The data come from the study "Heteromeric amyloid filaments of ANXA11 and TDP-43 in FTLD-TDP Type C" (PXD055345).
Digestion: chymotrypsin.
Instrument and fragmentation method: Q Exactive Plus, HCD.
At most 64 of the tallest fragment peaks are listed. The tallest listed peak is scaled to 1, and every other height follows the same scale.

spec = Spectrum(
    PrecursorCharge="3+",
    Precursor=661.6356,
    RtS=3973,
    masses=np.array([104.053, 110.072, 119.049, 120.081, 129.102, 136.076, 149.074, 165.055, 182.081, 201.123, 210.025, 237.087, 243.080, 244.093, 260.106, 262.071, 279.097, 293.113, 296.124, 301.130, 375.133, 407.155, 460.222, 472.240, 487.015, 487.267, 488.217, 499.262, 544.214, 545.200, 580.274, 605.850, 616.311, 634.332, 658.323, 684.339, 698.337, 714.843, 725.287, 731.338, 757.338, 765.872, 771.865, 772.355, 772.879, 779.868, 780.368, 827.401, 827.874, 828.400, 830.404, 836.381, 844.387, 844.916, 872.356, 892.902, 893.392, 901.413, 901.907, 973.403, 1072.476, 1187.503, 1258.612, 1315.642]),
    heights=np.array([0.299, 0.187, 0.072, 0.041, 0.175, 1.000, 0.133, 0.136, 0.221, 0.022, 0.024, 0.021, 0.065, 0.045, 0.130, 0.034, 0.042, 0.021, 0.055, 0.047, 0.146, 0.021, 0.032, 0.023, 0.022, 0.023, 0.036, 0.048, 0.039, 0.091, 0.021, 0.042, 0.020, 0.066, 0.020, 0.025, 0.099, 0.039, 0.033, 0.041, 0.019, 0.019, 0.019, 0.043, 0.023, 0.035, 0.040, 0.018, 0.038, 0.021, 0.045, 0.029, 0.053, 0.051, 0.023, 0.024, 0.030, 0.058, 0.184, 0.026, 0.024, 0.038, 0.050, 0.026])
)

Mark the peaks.
ion	m/z
y1	182.081
y2	296.124
y5	725.287
b2	260.106
b3	375.133
b4	488.217
b5	616.311
b6	731.338
b7	830.404
b10++	580.274
b11	1258.612
b12++	698.337
b13++	779.868
b14++	844.387
b15++	901.413
y2-NH3	279.097
y3-H2O	407.155
b2-NH3	243.080
b15-NH3++	892.902
a4	460.222
internal VT	201.123
internal QD	244.093
internal YE	293.113
internal HY	301.130
internal DLKD	472.240
internal HYEN	544.214
M immonium	104.053
H immonium	110.072
Y immonium	136.076
b13++ isotope	780.368

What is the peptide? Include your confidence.
MQDLKDVTNNVHYENY (confidence 99%)

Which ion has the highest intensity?
The annotation at m/z 136.076 is Y immonium, which stands for the immonium ion of tyrosine.

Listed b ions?
b2, b3, b4, b5, b6, b7, b10, b11, b12, b13, b14 and b15.